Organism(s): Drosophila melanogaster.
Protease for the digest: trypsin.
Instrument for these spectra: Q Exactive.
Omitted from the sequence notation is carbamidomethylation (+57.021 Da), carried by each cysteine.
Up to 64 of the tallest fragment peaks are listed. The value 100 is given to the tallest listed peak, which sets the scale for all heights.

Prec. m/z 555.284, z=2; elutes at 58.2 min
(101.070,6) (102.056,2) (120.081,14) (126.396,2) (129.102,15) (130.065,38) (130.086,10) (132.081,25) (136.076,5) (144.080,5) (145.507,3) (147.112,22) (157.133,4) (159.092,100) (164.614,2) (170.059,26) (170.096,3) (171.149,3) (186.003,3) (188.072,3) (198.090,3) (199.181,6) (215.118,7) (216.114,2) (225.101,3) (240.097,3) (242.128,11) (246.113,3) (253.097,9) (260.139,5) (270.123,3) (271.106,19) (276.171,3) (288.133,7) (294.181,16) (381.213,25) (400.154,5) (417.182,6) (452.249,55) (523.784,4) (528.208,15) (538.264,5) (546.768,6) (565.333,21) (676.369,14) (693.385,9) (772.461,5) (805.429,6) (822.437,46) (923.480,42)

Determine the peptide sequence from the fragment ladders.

For precursor m/z 555.284 and charge 2+: neutral mass 1108.553 Da.

Reading the y ions from the C-terminus, with water plus a proton (19.018) as the start:
y1 147.112: +128.094 = K
y2 294.181: +147.069 = F
y3 381.213: +87.032 = S
y4 452.249: +71.036 = A
y5 565.333: +113.084 = L/I
y6 693.385: +128.052 = Q
y7 822.437: +129.052 = E
y8 923.480: +101.043 = T
Final y -> MH+: 186.08 = W

Spectrum assigned to WTEQIASFK (calc. 1108.555 Da). The ladders do not distinguish L from I.

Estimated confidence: confident
Matched peaks: {"101.07": "immonium Q", "102.06": "immonium E", "120.08": "immonium F", "129.10": "y1-H2O", "130.09": "y1-NH3", "147.11": "y1", "159.09": "immonium W", "260.14": "a2", "270.12": "b2-H2O", "276.17": "y2-H2O", "288.13": "b2", "294.18": "y2", "381.21": "y3", "452.25": "y4", "528.21": "b4-NH3", "546.77": "parent-NH3++", "565.33": "y5", "676.37": "y6-NH3", "693.39": "y6", "822.44": "y7", "923.48": "y8"}